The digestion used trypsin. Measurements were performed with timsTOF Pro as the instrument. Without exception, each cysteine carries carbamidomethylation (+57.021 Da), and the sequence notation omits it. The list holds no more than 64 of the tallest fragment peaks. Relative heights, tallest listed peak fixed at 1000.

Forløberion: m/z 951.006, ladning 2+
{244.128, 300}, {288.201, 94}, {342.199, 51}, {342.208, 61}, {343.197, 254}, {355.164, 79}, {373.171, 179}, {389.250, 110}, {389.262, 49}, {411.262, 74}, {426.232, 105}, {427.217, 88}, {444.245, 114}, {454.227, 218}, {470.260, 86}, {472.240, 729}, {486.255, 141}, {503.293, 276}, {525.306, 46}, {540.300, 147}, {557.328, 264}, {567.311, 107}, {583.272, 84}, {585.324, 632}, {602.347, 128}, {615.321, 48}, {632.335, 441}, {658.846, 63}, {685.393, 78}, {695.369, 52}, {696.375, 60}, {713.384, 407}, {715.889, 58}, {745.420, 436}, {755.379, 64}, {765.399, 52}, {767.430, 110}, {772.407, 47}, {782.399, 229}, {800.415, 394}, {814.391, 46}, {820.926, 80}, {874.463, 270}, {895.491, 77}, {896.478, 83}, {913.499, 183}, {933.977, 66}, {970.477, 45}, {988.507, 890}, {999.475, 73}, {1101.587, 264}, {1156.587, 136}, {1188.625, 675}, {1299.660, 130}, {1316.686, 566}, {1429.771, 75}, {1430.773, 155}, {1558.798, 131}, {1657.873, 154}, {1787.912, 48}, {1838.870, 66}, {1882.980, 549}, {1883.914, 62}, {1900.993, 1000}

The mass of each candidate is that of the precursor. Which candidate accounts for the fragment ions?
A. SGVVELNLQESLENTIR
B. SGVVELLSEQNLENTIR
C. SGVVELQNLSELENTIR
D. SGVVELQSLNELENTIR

Option D.

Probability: 99%
Fragment ions:
  244.128 b3+
  288.201 y2+
  343.197 b4+
  389.250 y3+
  444.245 a5+
  454.227 b5-H2O+
  470.260 int(VELQ)
  472.240 b5+
  503.293 y4+
  557.328 a6+
  567.311 b6-H2O+
  585.324 b6+
  632.335 y5+
  658.846 y11++
  685.393 a7+
  695.369 b7-H2O+
  713.384 b7+
  745.420 y6+
  782.399 b8-H2O+
  800.415 b8+
  820.926 y14-NH3++
  874.463 y7+
  895.491 b9-H2O+
  896.478 b9-NH3+
  913.499 b9+
  988.507 y8+
  1101.587 y9+
  1156.587 b11+
  1188.625 y10+
  1299.660 y11-NH3+
  1316.686 y11+
  1429.771 y12+
  1558.798 y13+
  1657.873 y14+
  1900.993 precursor+